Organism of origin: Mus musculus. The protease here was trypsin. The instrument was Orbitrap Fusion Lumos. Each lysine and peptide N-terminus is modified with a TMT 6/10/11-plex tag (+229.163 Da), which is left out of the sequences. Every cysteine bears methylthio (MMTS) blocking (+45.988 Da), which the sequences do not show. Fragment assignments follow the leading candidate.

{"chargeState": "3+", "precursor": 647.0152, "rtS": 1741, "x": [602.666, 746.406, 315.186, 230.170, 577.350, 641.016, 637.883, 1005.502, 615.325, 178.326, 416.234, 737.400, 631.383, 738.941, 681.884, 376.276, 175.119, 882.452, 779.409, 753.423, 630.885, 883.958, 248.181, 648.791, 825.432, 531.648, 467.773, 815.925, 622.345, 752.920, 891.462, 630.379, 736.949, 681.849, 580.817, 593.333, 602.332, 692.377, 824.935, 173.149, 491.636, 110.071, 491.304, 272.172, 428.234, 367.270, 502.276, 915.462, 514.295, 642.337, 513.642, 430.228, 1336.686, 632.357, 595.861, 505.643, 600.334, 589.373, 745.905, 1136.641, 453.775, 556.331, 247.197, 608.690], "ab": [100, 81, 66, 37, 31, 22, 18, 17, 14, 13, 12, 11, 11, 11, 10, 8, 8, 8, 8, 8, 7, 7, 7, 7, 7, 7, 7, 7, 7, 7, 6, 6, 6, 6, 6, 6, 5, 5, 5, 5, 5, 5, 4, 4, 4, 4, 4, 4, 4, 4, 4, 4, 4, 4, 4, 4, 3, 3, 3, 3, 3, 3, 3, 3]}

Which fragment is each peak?
376.276 y1 +K | 577.350 y4 +GGS | 692.377 y5 +D | 779.409 y6 +S | 1005.502 y8 +PE | 681.884 y9^2+ +K | 746.406 y10^2+ +E | 467.773 b3^2+ +W[Dioxidation]EK | 580.817 b5^2+ +PE | 681.849 b7^2+ +SD | 737.400 y10-H2O^2+ | 641.016 precursor-H2O^3+ | 230.170 whole tag

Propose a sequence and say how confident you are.
#1 W[Dioxidation]EKPESDGGSK [strong]

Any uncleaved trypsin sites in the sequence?
Zero missed sites.